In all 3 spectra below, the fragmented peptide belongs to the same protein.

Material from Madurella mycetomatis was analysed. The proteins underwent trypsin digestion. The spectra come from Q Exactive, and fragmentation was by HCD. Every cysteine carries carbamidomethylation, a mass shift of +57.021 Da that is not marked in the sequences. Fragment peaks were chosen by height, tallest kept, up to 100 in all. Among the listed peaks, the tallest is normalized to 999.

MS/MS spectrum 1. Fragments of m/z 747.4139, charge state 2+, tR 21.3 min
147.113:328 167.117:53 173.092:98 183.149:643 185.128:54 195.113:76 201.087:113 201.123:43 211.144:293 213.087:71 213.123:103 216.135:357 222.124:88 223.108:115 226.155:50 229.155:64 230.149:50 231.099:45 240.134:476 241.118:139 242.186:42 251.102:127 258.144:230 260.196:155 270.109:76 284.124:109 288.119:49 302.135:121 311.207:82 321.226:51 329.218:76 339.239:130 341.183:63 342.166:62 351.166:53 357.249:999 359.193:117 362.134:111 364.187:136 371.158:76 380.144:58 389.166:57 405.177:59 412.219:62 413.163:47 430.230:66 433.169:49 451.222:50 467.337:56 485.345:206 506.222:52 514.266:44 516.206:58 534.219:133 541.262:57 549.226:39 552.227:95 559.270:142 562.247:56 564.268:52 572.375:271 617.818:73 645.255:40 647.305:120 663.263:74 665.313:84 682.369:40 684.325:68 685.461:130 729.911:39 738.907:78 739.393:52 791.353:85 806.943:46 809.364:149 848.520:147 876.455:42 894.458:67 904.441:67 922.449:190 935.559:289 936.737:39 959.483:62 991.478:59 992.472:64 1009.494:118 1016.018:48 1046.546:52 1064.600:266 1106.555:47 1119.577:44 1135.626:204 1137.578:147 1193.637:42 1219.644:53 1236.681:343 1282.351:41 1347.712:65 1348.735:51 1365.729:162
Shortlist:
1. KETAESYLSKPIK - confident, 99%
Peak annotations: y1+ 147.113; y2+ 260.196; y3+ 357.249; y4+ 485.345; y5+ 572.375; y6+ 685.461; y7+ 848.520; y8+ 935.559; y9+ 1064.600; y10+ 1135.626; y11+ 1236.681; y12+ 1365.729; b2+ 258.144; b3+ 359.193; b4+ 430.230; b5+ 559.270; b7+ 809.364; b8+ 922.449; b9+ 1009.494; b10+ 1137.578; b11++ 617.818; b12+ 1347.712; y2-H2O+ 242.186; y3-H2O+ 339.239; y11-NH3+ 1219.644; b2-H2O+ 240.134; b2-NH3+ 241.118; b3-H2O+ 341.183; b3-NH3+ 342.166; b4-H2O+ 412.219; b5-H2O+ 541.262; b7-H2O+ 791.353; b8-H2O+ 904.441; b9-H2O+ 991.478; b10-H2O+ 1119.577; a2+ 230.149; a8+ 894.458; parent-NH3++ 738.907; int. TA 173.092; int. PI-CO 183.149; int. AE 201.087; int. LS 201.123; int. PI 211.144; int. ET-H2O 213.087; int. SK 216.135; int. SY-CO 223.108; int. KP 226.155; int. ET 231.099; int. SY 251.102; int. AES-H2O 270.109; int. ETA-H2O 284.124; int. AES 288.119; int. ETA 302.135; int. LSK-H2O 311.207; int. LSK 329.218; int. ESY-H2O 362.134; int. SYL 364.187; int. ESY 380.144; int. TAES 389.166; int. SYLS 451.222

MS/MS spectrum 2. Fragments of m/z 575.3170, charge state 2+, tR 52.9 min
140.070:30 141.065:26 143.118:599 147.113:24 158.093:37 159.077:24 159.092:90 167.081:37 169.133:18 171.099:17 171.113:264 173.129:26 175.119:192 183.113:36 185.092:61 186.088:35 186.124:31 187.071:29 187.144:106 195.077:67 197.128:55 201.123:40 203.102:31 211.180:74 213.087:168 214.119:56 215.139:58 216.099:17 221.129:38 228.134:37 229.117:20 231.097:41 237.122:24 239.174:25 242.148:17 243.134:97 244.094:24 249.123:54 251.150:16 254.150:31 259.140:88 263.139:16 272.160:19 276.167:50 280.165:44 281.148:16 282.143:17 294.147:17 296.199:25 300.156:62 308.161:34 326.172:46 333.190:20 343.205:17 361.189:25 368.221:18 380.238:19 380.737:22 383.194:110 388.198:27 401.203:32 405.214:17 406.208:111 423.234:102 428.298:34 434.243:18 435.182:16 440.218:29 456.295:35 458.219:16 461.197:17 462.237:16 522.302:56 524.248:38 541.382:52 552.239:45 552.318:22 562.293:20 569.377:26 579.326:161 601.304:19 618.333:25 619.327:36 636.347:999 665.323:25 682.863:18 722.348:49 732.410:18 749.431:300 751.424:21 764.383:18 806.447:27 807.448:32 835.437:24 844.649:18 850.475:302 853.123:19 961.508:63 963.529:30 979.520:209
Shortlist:
1. GIETLGGVFTR - confident, 99%
Peak annotations: y1+ 175.119; y2+ 276.167; y3+ 423.234; y4+ 522.302; y5+ 579.326; y6+ 636.347; y7+ 749.431; y8+ 850.475; y9+ 979.520; b2+ 171.113; b3+ 300.156; b4+ 401.203; y1-NH3+ 158.093; y2-NH3+ 259.140; y3-NH3+ 406.208; y5-NH3+ 562.293; y6-H2O+ 618.333; y7-NH3+ 732.410; y9-H2O+ 961.508; b3-H2O+ 282.143; b4-H2O+ 383.194; a2+ 143.118; a3+ 272.160; int. TL-CO 187.144; int. TL-H2O 197.128; int. ET-CO 203.102; int. ET-H2O 213.087; int. GGV 214.119; int. TL 215.139; int. FT-CO 221.129; int. LGG 228.134; int. ET 231.097; int. IE 243.134; int. FT 249.123; int. GGVF 361.189; int. GVFT 405.214

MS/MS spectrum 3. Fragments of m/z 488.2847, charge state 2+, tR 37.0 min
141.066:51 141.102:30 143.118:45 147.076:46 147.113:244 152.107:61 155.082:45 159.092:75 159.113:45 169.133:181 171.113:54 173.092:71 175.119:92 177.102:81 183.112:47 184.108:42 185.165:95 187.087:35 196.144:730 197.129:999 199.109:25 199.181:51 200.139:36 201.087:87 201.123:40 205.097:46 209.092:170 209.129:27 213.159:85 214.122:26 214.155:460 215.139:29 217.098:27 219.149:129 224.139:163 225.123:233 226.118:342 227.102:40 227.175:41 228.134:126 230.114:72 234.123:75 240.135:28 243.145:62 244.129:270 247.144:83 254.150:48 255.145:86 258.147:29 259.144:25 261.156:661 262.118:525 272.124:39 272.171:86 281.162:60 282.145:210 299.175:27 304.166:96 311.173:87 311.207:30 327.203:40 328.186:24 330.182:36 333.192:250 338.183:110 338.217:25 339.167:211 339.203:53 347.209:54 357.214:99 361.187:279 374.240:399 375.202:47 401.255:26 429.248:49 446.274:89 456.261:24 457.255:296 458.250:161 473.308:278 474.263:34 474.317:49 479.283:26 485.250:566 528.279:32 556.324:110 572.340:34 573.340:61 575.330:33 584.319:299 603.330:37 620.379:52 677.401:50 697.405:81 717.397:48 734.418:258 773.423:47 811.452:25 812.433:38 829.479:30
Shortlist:
1. QIGGFVLNK - confident, 99%
Peak annotations: y1+ 147.113; y2+ 261.156; y3+ 374.240; y4+ 473.308; y5+ 620.379; y6+ 677.401; y6++ 339.203; y7+ 734.418; b3+ 299.175; y2-H2O+ 243.145; y2-NH3+ 244.129; y3-NH3+ 357.214; y7-NH3+ 717.397; b2-H2O+ 224.139; b2-NH3+ 225.123; b3-H2O+ 281.162; b3-NH3+ 282.145; b4-H2O+ 338.183; b4-NH3+ 339.167; b5-H2O+ 485.250; b6-H2O+ 584.319; b7-H2O+ 697.405; b8-H2O+ 811.452; b8-NH3+ 812.433; a2+ 214.155; parent-H2O++ 479.283; int. IGG 228.134; int. GGF 262.118; int. GFV 304.166; int. VLN 327.203; int. GGFV 361.187; int. IGGF 375.202

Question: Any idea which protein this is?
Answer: Iron-sulfur cluster biogenesis chaperone, mitochondrial (MMYC01_204400, A0A175WA11).

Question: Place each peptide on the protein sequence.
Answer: QIGGFVLNK (156-164), KETAESYLSKPIK (166-178), GIETLGGVFTR (437-447).

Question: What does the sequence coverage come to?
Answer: They cover 33 of 670 residues (5%).